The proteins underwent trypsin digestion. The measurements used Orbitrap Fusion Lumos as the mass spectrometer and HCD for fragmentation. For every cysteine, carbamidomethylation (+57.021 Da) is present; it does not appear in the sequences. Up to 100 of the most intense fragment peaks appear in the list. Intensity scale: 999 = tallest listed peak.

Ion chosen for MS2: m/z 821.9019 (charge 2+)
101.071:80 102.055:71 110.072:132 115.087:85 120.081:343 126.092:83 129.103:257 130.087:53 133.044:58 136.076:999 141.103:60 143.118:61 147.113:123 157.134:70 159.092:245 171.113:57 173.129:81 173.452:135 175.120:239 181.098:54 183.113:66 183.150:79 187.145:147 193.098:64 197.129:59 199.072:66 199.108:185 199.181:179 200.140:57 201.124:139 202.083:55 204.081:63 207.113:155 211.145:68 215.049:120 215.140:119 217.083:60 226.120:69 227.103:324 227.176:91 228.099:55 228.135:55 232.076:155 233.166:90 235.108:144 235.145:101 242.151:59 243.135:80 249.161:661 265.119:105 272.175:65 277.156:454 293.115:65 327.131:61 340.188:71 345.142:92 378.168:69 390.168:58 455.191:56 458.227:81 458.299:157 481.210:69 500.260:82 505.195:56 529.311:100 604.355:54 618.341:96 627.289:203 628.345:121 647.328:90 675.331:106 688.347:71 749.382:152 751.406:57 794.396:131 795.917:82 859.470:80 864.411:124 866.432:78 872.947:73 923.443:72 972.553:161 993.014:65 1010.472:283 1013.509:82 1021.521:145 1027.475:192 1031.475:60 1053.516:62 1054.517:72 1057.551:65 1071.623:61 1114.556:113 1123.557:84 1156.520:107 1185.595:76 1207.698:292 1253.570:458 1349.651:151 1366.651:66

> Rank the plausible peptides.
YILPEYDMGAIAMR (0.99)

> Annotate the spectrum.
immonium E 102.055 | immonium Y 136.076 | y1 175.120 | int. GAI 242.151 | a2 249.161 | b2 277.156 | int. LPE 340.188 | int. PEY 390.168 | int. PEYD 505.195 | y6 618.341 | y11(2+) 627.289 | y7 749.382 | y8 864.411 | y9 1027.475 | y10 1156.520 | y11 1253.570 | y12 1366.651